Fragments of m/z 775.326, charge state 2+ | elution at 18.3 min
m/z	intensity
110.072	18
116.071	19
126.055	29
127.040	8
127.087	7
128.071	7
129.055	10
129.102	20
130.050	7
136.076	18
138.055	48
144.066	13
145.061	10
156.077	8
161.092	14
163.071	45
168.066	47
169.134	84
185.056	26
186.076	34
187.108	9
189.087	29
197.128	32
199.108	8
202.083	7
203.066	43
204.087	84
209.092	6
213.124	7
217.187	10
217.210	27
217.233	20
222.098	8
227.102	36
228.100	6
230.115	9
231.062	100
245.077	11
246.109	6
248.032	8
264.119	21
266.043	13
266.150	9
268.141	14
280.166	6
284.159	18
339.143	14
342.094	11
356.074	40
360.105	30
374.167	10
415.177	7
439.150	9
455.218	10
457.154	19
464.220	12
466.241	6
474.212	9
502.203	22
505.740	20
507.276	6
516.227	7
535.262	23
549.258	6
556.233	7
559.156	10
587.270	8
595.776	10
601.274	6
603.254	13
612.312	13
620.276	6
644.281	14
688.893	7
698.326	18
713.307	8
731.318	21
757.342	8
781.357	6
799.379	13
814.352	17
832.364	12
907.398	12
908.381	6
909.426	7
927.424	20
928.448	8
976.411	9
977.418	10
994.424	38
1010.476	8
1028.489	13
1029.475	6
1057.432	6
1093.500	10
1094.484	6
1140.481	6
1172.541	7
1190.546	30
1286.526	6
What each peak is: imm(H) (110.07) | imm(Y) (136.08) | y_2-H2O (145.06) | y_2 (163.07) | SGG internal (202.08) | a_2 (203.07) | b_2 (231.06) | y_3-H2O (246.11) | y_3 (264.12) | PVS-H2O internal (266.15) | PVS internal (284.16) | SGGH internal (339.14) | b_3-H2O (342.09) | b_3 (360.11) | y_4-H2O (374.17) | b_4-H2O (439.15) | b_4 (457.15) | PVSGGH internal (535.26) | b_5 (556.23) | y_12-NH3++ (587.27) | y_12++ (595.78) | y_8-H2O (832.36) | y_9 (907.40) | y_10-H2O (976.41) | y_10-H2O M+1 (977.42) | y_10 (994.42) | b_10 (1057.43) | y_11 (1093.50) | y_12-H2O (1172.54) | y_12 (1190.55) | b_12 (1286.53)
Likeliest peptide: DDEPVSGGHYTQTSG - 99%
Mods: none; Formula: C63H92N18O28; Monoisotopic mass: 1548.6328 Da; Backbone bonds with an ion: 8 of 14; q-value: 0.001; Taxon: Hermetia illucens

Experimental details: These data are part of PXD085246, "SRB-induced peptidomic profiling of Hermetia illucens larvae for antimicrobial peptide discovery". Organism(s): Hermetia illucens. Sample details: material: whole larvae; time: fifth-instar larvae, 24 h after challenge; treatment: untreated control; extract: 8 M urea lysate, ultrafiltration filtrate (peptides). No protease was added before measurement. Data were collected with HCD fragmentation on Q Exactive HF-X.